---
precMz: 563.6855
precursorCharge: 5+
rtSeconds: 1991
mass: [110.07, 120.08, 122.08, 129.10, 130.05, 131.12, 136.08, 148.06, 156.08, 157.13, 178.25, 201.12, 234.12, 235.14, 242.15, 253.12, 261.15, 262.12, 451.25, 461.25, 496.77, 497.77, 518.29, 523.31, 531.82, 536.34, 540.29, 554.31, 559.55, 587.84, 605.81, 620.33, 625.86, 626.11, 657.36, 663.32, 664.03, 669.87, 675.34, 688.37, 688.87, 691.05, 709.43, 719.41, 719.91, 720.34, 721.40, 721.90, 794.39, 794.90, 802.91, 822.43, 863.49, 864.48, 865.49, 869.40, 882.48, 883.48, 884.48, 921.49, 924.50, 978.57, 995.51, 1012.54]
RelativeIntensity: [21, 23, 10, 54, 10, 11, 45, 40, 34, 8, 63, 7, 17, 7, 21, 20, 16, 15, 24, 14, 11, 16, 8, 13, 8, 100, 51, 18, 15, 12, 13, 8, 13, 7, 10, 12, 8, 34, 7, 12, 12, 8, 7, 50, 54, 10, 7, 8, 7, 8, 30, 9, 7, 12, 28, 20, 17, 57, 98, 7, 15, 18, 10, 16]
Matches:
* VYKRAKALDQSDNDMSAVYRAYIH	90%
Mods: none | Calculated mass: 2813.3919 Da | Precursor mass error: -0.3 ppm | Matched intensity: 23% | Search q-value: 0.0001 | From protein: Cytokine-like nuclear factor N-PAC (GLYR1, Q49A26) | Residues: 530-553 | Species: Homo sapiens | Measured neutral mass: 2813.391 Da | Residues whose order the peaks leave open: V1-D9, Q10-D12, Y19-I23
What each peak is:
y1+ 156.08
y6+ 822.43
y7+ 921.49
y7++ 461.25
y8++ 496.77
y9++ 540.29
y10++ 605.81
y11++ 663.32
y12++ 720.34
b9++ 523.31
b12++ 688.37
b14++ 802.91
b14-NH3++ 794.39
a2+ 235.14
imm(H) 110.07
imm(Y) 136.08
b12++ 13C 688.87
b14-NH3++ 13C 794.90

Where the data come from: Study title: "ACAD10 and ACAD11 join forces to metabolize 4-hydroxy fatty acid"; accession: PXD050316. The sample was obtained from Homo sapiens. Recorded for this sample: material: cell lysate affinity pull-down; extract: anti-HA pull-down. Enzymatic digestion was performed using Glu-C. Run on Orbitrap Fusion Lumos, fragmented with HCD.